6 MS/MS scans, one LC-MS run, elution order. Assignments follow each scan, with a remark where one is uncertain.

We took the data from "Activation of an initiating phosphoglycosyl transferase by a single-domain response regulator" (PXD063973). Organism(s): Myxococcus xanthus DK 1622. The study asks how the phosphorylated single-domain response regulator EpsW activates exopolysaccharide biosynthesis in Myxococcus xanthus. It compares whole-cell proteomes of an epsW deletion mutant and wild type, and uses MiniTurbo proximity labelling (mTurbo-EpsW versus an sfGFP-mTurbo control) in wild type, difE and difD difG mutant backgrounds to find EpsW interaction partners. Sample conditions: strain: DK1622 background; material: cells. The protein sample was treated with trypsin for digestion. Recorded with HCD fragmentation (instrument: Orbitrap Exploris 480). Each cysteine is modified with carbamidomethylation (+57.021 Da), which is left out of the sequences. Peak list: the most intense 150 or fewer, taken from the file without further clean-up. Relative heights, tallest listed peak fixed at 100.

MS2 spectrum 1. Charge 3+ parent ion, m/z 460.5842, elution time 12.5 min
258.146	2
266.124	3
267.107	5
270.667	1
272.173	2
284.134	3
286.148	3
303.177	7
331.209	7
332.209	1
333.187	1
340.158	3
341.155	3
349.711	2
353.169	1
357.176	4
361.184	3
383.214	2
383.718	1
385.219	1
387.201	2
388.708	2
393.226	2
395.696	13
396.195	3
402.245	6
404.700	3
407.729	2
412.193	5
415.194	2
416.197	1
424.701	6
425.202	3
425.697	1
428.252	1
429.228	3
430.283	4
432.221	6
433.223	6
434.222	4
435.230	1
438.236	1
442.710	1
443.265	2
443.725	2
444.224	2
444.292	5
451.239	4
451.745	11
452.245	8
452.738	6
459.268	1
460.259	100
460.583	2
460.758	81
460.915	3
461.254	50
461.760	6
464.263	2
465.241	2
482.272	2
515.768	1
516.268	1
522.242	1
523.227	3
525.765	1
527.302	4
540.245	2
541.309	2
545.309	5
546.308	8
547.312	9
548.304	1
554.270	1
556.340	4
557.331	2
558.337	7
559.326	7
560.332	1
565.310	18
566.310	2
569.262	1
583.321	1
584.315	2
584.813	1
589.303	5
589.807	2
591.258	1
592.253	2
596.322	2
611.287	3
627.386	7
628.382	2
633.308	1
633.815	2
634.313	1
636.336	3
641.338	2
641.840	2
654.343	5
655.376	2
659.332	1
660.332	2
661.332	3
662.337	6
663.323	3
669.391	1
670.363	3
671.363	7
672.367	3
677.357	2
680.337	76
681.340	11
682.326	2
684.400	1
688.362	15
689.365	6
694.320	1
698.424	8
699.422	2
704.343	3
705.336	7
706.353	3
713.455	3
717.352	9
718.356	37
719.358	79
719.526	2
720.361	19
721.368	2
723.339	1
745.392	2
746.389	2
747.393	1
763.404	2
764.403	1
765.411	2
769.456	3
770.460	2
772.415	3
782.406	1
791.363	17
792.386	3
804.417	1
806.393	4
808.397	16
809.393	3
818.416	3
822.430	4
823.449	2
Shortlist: {"AASK[Methyl]ALAAAAQAGHAG": 0.35}
Peaks accounted for: 698.424 b8; 627.386 b7; 412.193 y5; 556.340 b6; 769.456 b9; 611.287 y7; 523.227 y6-NH3; 266.124 y3-H2O; 341.155 y4; 284.134 y3; 699.422 b8 13C; 682.326 y8; 443.265 b5; 349.711 b8++; 540.245 y6; 460.583 precursor+++; 770.460 b9 13C; 823.449 b10-NH3

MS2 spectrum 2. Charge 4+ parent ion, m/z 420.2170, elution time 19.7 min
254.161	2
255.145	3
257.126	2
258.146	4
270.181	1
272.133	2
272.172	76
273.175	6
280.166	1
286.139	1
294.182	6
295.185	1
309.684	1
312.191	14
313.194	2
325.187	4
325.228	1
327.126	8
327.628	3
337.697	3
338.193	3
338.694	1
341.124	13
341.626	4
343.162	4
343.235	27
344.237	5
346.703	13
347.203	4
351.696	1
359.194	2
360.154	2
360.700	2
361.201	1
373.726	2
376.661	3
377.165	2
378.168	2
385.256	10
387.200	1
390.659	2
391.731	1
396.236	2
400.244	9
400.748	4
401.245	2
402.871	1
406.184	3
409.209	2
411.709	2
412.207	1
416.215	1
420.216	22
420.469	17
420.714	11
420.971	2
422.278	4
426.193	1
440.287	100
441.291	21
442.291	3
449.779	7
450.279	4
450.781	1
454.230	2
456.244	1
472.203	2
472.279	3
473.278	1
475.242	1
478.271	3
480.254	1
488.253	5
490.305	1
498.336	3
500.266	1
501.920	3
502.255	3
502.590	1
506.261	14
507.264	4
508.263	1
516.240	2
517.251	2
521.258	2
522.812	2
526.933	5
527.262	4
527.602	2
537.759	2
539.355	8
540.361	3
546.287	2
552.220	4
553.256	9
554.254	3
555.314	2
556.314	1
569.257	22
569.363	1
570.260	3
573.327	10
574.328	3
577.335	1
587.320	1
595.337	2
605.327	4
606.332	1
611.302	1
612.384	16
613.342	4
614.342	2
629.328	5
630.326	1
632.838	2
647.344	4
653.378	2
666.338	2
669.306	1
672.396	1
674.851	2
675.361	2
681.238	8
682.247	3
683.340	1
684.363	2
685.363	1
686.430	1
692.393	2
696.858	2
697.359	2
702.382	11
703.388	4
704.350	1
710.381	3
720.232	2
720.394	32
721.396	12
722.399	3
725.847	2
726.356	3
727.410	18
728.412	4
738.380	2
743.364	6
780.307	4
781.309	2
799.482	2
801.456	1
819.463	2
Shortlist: {"VGEEVEVVGLRPTQK, carrying a calcium ion in place of two protons (+37.947 Da) at an undetermined site": 0.30}
Peaks accounted for: 420.216 precursor++++; 420.469 precursor++++ 13C; 400.244 y7++; 681.238 b6; 449.779 y8++; 526.933 y14+++; 258.146 a3; 450.279 y8++ 13C; 400.748 y7++ 13C; 780.307 b7; 682.247 b6 13C; 696.858 y12++; 555.314 y10-NH3++; 799.482 y7; 359.194 y3-NH3; 697.359 y12++ 13C; 781.309 b7 13C; 286.139 b3; 450.781 y8++ 13C2; 456.244 y4-NH3; 490.305 y9-H2O++; 391.731 y7-NH3++

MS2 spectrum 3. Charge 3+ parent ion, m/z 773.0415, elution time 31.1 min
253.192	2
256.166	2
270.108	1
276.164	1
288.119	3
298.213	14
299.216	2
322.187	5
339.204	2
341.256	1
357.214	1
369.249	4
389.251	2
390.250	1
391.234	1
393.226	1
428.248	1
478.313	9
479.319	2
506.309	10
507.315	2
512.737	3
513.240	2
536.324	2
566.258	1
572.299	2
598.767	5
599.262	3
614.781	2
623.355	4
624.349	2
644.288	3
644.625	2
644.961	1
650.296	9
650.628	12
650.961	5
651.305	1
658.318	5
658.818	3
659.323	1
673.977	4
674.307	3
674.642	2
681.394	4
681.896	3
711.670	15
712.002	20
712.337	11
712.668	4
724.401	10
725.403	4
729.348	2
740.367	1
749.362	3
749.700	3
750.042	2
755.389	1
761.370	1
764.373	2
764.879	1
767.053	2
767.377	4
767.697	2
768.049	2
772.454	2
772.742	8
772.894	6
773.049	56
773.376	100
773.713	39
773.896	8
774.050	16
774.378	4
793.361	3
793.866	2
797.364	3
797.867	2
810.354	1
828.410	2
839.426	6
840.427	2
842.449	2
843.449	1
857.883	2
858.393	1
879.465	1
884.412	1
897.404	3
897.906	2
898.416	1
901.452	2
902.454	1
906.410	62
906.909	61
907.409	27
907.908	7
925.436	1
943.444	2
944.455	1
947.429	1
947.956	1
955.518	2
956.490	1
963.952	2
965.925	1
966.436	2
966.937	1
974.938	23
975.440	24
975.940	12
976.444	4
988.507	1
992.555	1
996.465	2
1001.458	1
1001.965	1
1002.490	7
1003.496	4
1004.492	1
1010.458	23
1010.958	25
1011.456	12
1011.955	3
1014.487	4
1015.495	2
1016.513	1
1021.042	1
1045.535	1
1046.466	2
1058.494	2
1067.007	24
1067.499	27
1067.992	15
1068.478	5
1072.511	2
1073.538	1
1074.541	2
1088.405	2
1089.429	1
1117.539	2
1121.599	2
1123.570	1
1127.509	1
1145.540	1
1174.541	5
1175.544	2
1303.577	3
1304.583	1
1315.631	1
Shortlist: {"AILAHPEFIEGDYDTSFLTR with a sodium ion in place of a proton (+21.982 Da); the site is not settled": 0.90}
Peaks accounted for: 906.410 y15++; 906.909 y15++ 13C; 907.409 y15++ 13C2; 1010.958 y17++ 13C; 975.440 y16++ 13C; 1067.007 y18++; 1010.458 y17++; 974.938 y16++; 712.002 y18+++ 13C; 711.670 y18+++; 298.213 b3; 1011.456 y17++ 13C2; 975.940 y16++ 13C2; 712.337 y18+++ 13C2; 506.309 b5; 724.401 y6; 478.313 a5; 907.908 y15++ 13C3; 1002.490 y8; 839.426 y7; 322.187 int. LAH; 1174.541 y10; 658.318 b12++; 712.668 y18+++ 13C3; 976.444 y16++ 13C3; 369.249 b4; 623.355 y5; 1003.496 y8 13C; 725.403 y6 13C; 673.977 y17+++; 674.307 y17+++ 13C; 749.700 y19+++ 13C; 797.364 b14++; 658.818 b12++ 13C; 1011.955 y17++ 13C3; 793.361 y13++; 749.362 y19+++; 897.404 y15-H2O++; 1175.544 y10 13C; 536.324 y4; 797.867 b14++ 13C; 840.427 y7 13C; 479.319 a5 13C; 507.315 b5 13C; 572.299 b10++; 299.216 b3 13C; 674.642 y17+++ 13C2; 897.906 y15-H2O++ 13C; 857.883 y14++; 1058.494 y18-NH3++; 793.866 y13++ 13C; 389.251 y3; 1001.458 y17-H2O++; 1315.631 b12; 276.164 y2; 965.925 y16-H2O++; 1001.965 y17-H2O++ 13C; 659.323 b12++ 13C2; 341.256 a4; 992.555 b9; 1004.492 y8 13C2; 879.465 b8

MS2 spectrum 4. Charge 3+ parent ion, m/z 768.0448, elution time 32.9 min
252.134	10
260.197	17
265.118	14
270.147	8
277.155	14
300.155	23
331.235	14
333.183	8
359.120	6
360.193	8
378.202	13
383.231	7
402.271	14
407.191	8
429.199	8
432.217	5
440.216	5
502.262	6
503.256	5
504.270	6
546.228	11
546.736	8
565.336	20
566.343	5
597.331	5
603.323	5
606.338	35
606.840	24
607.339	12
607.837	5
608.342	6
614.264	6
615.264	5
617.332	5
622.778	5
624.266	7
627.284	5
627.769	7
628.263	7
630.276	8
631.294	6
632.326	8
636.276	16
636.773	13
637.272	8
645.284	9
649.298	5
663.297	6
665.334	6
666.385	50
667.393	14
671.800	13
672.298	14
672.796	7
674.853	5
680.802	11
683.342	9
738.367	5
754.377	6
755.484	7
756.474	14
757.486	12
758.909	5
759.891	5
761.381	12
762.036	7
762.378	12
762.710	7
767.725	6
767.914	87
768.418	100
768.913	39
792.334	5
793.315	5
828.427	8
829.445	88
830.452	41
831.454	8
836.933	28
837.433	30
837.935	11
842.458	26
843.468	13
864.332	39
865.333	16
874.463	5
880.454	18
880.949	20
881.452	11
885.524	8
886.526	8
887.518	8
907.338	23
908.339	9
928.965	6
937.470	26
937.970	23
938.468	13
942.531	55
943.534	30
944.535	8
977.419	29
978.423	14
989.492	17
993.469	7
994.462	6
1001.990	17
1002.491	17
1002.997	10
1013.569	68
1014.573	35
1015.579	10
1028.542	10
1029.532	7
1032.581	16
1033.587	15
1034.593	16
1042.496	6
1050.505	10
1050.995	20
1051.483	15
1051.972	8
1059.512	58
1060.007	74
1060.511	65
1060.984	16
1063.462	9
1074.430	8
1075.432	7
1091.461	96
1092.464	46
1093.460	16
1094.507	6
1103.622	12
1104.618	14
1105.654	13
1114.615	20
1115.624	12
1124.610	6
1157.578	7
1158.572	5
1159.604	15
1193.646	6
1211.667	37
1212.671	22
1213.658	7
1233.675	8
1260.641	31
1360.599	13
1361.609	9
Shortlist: {"ALDENSPDINPTALYTYAAIK + a sodium ion in place of a proton (+21.982 Da) (site open)": 0.90}
Peaks accounted for: 1091.461 b10; 829.445 y7; 1060.007 y19++ 13C; 1013.569 y9; 1060.511 y19++ 13C2; 1059.512 y19++; 942.531 y8; 666.385 y6; 1092.464 b10 13C; 830.452 y7 13C; 864.332 b8; 1211.667 y11; 606.338 y11++; 1014.573 y9 13C; 943.534 y8 13C; 837.433 y15++ 13C; 977.419 b9; 836.933 y15++; 937.470 y17++; 606.840 y11++ 13C; 300.155 b3; 937.970 y17++ 13C; 1212.671 y11 13C; 1114.615 y10; 1050.995 y19-NH3++; 880.949 y16++ 13C; 565.336 y5; 880.454 y16++; 1002.491 y18++ 13C; 260.197 y2; 1001.990 y18++; 865.333 b8 13C; 1093.460 b10 13C2; 667.393 y6 13C; 402.271 y4; 277.155 int. LY; 331.235 y3; 978.423 b9 13C; 265.118 int. YT; 938.468 y17++ 13C2; 378.202 int. LYT; 1360.599 b13; 607.339 y11++ 13C2; 1115.624 y10 13C; 762.378 precursor-NH3+++; 881.452 y16++ 13C2; 837.935 y15++ 13C2; 1002.997 y18++ 13C2; 1015.579 y9 13C2; 1050.505 y19-H2O++; 252.134 int. PTA-H2O; 1361.609 b13 13C; 1063.462 a10; 270.147 int. PTA; 407.191 int. TYAA; 360.193 int. LYT-H2O; 831.454 y7 13C2; 630.276 b6; 1074.430 b10-NH3; 944.535 y8 13C2; 429.199 b4; 828.427 y15-NH3++; 993.469 y18-NH3++; 762.036 precursor-H2O+++; 1075.432 b10-NH3 13C; 762.710 precursor-NH3+++ 13C; 383.231 int. PTAL; 928.965 y17-NH3++; 1193.646 y11-H2O; 359.120 int. DEN; 597.331 y11-H2O++; 607.837 y11++ 13C3; 566.343 y5 13C

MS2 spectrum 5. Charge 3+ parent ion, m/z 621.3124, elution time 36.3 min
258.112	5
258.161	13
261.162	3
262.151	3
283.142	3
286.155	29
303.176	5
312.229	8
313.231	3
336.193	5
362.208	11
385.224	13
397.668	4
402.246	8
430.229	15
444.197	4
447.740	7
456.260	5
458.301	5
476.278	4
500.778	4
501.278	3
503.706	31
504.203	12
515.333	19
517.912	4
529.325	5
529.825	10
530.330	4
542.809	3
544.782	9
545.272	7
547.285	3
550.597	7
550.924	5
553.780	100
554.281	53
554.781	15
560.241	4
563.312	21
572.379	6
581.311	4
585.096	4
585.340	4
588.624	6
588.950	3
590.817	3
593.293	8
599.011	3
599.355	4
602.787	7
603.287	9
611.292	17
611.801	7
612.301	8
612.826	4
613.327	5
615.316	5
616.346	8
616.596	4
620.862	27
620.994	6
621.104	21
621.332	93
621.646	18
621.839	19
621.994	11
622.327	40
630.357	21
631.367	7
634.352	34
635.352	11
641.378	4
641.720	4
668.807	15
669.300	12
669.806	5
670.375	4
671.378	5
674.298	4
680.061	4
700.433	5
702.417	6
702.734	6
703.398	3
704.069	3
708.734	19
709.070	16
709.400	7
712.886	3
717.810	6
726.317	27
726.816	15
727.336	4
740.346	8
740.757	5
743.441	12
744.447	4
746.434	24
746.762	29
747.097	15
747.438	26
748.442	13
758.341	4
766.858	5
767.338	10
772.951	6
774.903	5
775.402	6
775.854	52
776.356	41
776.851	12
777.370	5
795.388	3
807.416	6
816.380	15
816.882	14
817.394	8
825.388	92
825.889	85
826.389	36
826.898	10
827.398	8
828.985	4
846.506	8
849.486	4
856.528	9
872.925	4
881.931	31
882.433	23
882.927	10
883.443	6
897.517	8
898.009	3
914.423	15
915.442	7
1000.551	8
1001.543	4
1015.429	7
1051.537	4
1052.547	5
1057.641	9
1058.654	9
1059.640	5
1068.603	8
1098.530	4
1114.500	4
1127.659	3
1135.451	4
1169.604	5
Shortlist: {"VLVVDDDPDLLDLVQR with a calcium ion in place of two protons (+37.947 Da) (unlocalised)": 0.90}
Peaks accounted for: 825.388 y14++; 825.889 y14++ 13C; 554.281 int. PDLLD; 775.854 y13++; 776.356 y13++ 13C; 826.389 y14++ 13C2; 881.931 y15++; 286.155 y2-NH3; 726.317 y12++; 882.433 y15++ 13C; 630.357 y5; 515.333 y4; 611.292 y10++; 726.816 y12++ 13C; 668.807 y11++; 816.380 y14-H2O++; 816.882 y14-H2O++ 13C; 385.224 y3-NH3; 743.441 y6; 776.851 y13++ 13C2; 767.338 y13-NH3++; 882.927 y15++ 13C2; 826.898 y14++ 13C3; 856.528 y7; 1068.603 y9; 402.246 y3; 312.229 b3; 550.597 y14+++; 717.810 y12-NH3++; 303.176 y2; 613.327 y5-NH3; 744.447 y6 13C; 872.925 y15-H2O++; 313.231 b3 13C

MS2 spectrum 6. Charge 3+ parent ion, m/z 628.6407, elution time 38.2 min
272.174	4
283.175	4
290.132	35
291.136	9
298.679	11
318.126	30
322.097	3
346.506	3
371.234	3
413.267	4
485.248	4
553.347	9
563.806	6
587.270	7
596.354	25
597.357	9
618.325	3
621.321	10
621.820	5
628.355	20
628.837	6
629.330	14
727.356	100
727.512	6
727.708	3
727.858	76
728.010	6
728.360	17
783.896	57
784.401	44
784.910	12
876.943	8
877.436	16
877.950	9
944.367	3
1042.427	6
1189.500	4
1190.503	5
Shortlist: {"MWLPDDYVFVPQVPR plus a sodium ion in place of a proton (+21.982 Da), site not determined": 0.90}
Peaks accounted for: 727.356 y12++; 727.858 y12++ 13C; 783.896 y13++; 784.401 y13++ 13C; 290.132 a2; 318.126 b2; 596.354 y5; 728.360 y12++ 13C2; 784.910 y13++ 13C2; 298.679 y5++; 621.321 y10++; 291.136 a2 13C; 597.357 y5 13C; 876.943 y14++; 1042.427 b8; 1190.503 b9 13C; 621.820 y10++ 13C; 1189.500 b9; 272.174 y2; 371.234 y3